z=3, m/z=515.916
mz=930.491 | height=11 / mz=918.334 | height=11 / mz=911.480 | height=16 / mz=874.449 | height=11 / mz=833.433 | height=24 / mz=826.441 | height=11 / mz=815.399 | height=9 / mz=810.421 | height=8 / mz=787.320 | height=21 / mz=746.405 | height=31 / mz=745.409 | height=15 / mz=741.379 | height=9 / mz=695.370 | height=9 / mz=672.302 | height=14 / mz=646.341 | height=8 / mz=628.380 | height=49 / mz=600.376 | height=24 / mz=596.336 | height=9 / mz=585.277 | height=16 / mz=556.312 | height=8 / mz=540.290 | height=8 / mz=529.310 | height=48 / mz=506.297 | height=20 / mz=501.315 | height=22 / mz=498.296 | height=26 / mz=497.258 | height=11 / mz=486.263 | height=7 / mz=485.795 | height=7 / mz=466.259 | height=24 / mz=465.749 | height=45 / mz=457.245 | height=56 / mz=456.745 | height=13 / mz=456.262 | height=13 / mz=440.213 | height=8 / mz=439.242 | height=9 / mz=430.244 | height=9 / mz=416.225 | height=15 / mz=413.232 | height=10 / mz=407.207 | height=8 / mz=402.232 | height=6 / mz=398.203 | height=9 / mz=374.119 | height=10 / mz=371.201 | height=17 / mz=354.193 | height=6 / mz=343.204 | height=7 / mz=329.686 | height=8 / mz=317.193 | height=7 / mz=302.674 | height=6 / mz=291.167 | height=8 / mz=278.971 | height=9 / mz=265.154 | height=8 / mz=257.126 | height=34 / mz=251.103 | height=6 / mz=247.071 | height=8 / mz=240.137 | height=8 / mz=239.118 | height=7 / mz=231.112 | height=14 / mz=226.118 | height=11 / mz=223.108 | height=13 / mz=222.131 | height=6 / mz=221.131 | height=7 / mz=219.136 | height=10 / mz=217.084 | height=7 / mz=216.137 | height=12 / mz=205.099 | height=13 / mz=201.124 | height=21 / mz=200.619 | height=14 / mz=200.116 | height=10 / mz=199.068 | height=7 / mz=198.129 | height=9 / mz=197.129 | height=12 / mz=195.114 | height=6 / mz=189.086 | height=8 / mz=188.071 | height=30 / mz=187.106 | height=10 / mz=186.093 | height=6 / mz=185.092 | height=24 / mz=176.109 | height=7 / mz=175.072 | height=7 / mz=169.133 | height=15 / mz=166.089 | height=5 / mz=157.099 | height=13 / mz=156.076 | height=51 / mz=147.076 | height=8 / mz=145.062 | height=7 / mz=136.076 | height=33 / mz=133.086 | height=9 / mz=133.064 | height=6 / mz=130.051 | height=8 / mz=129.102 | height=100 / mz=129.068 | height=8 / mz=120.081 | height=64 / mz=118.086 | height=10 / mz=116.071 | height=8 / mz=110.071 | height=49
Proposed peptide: RTTGIVMDSGDGVTH [firm]
Modified residues: none | Elemental formula: C62H104N20O24S | Bonds covered: 8 of 14 | Precursor neutral mass: 1544.726 Da | Residues whose order the peaks leave open: R1-G4, G10-V13
Matched peaks: 110.071 imm. H, 129.068 y2^2, 156.076 y1, 239.118 y2-H2O, 257.126 y2, 265.154 b5^2, 371.201 b7-H2O^2, 398.203 b4-H2O, 416.225 b4, 501.315 a5, 529.310 b5, 585.277 y6, 600.376 a6, 628.380 b6, 672.302 y7, 787.320 y8, 874.449 b8

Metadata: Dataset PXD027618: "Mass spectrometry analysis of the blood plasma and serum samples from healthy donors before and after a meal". Organism(s): Homo sapiens. Healthy donors gave serum before a meal and 3, 5, 7 and 9 h after a meal to follow how microbiota-derived (non-human) peptides in the bloodstream change over time after food intake. Serum peptidomes were searched against a combined human and human-microbiota protein database. Conditions of this sample: material: blood serum; clinical group: healthy; extract: endogenous peptides (below 10 kDa ultrafiltrate, C18 desalted). Sample preparation did not include digestion with a protease. Instrument for these spectra: Q Exactive HF.